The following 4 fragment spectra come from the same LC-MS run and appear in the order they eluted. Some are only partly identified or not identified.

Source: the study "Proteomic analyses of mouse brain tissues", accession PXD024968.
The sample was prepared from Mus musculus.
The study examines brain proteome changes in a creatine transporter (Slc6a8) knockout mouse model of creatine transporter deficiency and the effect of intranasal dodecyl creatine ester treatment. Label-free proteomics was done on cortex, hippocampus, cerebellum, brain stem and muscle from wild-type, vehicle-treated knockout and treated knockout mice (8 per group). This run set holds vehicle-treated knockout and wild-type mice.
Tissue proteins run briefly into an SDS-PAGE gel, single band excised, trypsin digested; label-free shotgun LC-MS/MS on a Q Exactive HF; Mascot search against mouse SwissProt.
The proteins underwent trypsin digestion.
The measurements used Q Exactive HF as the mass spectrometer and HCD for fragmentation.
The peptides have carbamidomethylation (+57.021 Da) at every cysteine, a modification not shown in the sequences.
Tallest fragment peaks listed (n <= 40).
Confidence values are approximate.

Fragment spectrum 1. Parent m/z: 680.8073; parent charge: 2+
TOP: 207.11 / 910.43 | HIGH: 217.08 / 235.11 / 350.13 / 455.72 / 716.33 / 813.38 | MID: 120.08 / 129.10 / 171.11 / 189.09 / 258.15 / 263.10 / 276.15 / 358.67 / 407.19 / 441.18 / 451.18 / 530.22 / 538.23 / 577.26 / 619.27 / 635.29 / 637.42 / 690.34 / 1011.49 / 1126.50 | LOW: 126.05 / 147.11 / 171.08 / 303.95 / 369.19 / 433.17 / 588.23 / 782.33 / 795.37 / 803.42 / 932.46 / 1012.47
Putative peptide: SFDTPPPPMDEK (99%)
Error: -1.2 ppm
Peaks accounted for:
120.08 → immonium F
129.10 → y1-H2O
147.11 → y1
189.09 → int DT-CO
207.11 → a2
217.08 → int DT
235.11 → b2
258.15 → y2-H2O
263.10 → int FD
276.15 → y2
350.13 → b3
358.67 → y6^2
407.19 → y7^2
433.17 → b4-H2O
441.18 → int PPMD
451.18 → b4
455.72 → y8^2
530.22 → b5-H2O
538.23 → int PPPMD
619.27 → y5
635.29 → int PPPPMD
716.33 → y6
795.37 → y7-H2O
813.38 → y7
910.43 → y8
1126.50 → y10

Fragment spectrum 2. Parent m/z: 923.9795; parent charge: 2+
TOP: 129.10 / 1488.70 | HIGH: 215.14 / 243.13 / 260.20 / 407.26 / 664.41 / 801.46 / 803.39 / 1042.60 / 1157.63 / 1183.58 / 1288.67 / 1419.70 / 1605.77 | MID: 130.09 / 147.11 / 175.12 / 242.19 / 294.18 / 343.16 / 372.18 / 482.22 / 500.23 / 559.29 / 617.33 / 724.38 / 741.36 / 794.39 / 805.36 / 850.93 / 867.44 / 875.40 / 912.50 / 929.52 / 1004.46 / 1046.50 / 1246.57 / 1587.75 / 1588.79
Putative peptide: LKGEMMDLQHGSLFLK (99%)
Error: -2.0 ppm
Peaks accounted for:
129.10 → y1-H2O
130.09 → y1-NH3
147.11 → y1
242.19 → b2
260.20 → y2
407.26 → y3
559.29 → b5
664.41 → y6
794.39 → b14^2
801.46 → y7
803.39 → y14^2
805.36 → b7
850.93 → b15^2
867.44 → y15^2
912.50 → y8-NH3
929.52 → y8
1042.60 → y9
1046.50 → b9
1157.63 → y10
1288.67 → y11
1419.70 → y12
1587.75 → b14
1605.77 → y14

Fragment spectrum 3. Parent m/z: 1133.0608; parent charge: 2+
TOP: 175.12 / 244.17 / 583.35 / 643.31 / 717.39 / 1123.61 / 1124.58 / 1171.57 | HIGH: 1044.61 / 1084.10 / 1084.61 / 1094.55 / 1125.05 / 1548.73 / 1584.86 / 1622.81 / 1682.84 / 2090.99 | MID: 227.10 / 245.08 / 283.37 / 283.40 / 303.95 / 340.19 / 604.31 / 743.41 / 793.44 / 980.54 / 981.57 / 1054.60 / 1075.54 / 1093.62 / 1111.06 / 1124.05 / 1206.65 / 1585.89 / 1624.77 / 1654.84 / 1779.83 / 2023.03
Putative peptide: RGTGGVDTAAVADVYDISNIDR (60%)
Peaks accounted for:
175.12 → y1
604.31 → y5
643.31 → b7
717.39 → y6
1094.55 → y9
1124.05 → prec-H2O^2
1171.57 → b13
1548.73 → b16
1622.81 → y15
2090.99 → b21

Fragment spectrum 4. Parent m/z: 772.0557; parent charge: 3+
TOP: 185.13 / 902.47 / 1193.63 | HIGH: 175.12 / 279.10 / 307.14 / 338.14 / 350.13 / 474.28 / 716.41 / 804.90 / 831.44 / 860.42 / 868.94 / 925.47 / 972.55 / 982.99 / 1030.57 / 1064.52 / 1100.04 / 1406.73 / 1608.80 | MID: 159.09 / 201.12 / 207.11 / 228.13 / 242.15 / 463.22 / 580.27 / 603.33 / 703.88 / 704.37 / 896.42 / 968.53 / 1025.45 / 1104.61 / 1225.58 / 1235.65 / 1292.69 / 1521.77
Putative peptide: KAYELQSDSVYKADLEWLR (90%)
Error: -8.1 ppm
Peaks accounted for:
159.09 → immonium W
175.12 → y1
474.28 → y3
603.33 → y4
716.41 → y5
831.44 → y6
902.47 → y7
1030.57 → y8
1193.63 → y9